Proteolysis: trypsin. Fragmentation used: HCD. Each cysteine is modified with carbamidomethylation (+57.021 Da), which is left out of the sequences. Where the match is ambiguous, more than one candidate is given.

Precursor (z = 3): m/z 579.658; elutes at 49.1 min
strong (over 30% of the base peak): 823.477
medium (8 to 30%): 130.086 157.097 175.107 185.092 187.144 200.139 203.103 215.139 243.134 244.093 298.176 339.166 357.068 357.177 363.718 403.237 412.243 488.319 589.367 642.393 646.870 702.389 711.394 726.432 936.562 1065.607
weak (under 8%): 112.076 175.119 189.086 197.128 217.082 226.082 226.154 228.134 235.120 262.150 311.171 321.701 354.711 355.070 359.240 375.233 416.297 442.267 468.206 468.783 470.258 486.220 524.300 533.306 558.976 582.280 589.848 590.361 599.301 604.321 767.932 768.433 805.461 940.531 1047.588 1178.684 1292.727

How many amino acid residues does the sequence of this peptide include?
It has 15 residues.

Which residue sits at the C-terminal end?
It is arginine (R).

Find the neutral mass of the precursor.
It comes to 1735.952 Da, via (m/z − 1.00728) × 3.

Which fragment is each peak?
| m/z | ion |
|---|---|
| 823.48 | y7 |
| 1065.61 | y9 |
| 357.18 | internal IEN |
| 936.56 | y8 |
| 412.24 | y7 2+ |
| 203.10 | b2 |
| 175.11 | a2 |
| 215.14 | internal TI |
| 589.37 | y5 |
| 243.13 | internal IE |
| 711.39 | y12 2+ |
| 200.14 | internal NI-CO |
| 646.87 | y11 2+ |
| 185.09 | b2-H2O |
| 244.09 | internal EN |
| 298.18 | b3-H2O |
| 187.14 | internal TI-CO |
| 702.39 | y12-H2O 2+ |
| 403.24 | y7-H2O 2+ |
| 726.43 | y6 |
| 363.72 | y6 2+ |
| 488.32 | y4 |
| 339.17 | internal IEN-H2O |
| 235.12 | internal PH |
| 589.85 | y10 2+ |
| 228.13 | internal NI |
| 805.46 | y7-H2O |
| 768.43 | y13 2+ isotope |
| 767.93 | y13 2+ |
| 468.78 | y8 2+ |
| 486.22 | internal ENIQ[+0.9840] |
| 533.31 | y9 2+ |
| 524.30 | y9-H2O 2+ |
| 1047.59 | y9-H2O |
| 375.23 | y3 |
| 262.15 | y2 |
| 175.12 | y1 |
| 226.08 | internal EN-H2O |
| 1178.68 | y10 |
| 354.71 | y6-H2O 2+ |
| 470.26 | internal IENI |
| 197.13 | internal TI-H2O |
| 1292.73 | y11 |

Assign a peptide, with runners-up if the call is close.
TTIENIQ[+0.9840]LPHTLLSR, almost certain

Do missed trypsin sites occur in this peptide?
The peptide contains none.

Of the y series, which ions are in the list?
y1, y2, y3, y4, y5, y6, y7, y8, y9, y10, y11, y12 and y13.

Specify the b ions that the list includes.
b2.